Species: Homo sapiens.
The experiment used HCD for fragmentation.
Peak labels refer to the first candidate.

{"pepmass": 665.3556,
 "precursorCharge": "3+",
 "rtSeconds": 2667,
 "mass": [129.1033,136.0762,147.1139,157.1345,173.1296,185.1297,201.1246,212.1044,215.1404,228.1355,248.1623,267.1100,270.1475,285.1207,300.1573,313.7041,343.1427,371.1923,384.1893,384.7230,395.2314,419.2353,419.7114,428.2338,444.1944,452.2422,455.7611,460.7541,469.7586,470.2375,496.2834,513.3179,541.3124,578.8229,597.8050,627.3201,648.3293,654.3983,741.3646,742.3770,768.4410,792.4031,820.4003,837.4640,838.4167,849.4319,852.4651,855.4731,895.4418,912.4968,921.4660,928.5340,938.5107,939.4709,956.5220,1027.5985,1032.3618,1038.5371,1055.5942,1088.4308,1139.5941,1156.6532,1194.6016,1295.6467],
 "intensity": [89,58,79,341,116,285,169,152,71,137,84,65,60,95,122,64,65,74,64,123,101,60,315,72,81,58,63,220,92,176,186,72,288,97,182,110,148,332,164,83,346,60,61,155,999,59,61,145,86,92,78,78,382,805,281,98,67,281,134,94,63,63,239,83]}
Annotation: y1 +K (147.1139) | y2 +T (248.1623) | y3 +F (395.2314) | y4 +T (496.2834) | y5 +M (627.3201) | y6 +N (741.3646) | y7 +P (838.4167) | y7++ (419.7114) | y8 +T (939.4709) | y8++ (470.2375) | y9 +V (1038.5371) | y10 +T (1139.5941) | b6 (541.3124) | b7 +I (654.3983) | b8 +N (768.4410) | b8++ (384.7230) | b9 +S (855.4731) | b10 +T (956.5220) | b11 +V (1055.5942) | b12++ +T (578.8229) | y1-H2O (129.1033) | y7-H2O (820.4003) | b9-H2O (837.4640) | b9-H2O++ (419.2353) | b10-H2O (938.5107) | b10-H2O++ (469.7586) | a6 (513.3179) | a11 (1027.5985) | int(AI-CO) (157.1345) | int(TV-CO) (173.1296) | int(AI) (185.1297) | int(TV) (201.1246) | int(PN) (212.1044) | int(IN) (228.1355) | int(PNM) (343.1427) | int(TPNM) (444.1944)
Leading candidate: [+43.0058]-GGAKAIINSTVTPNMTFTK
Confidence: confident, 99%
Modifications: carbamylation on the N-terminus
Theoretical neutral mass: 1993.0303 Da
Precursor mass error: +7.4 ppm
Intensity explained: 74%
Backbone bonds with an ion: 13 of 18
From protein: Homer protein homolog 3 (HOMER3, Q9NSC5)
Protein positions: 54-72
Residues whose order the peaks leave open: G1-I6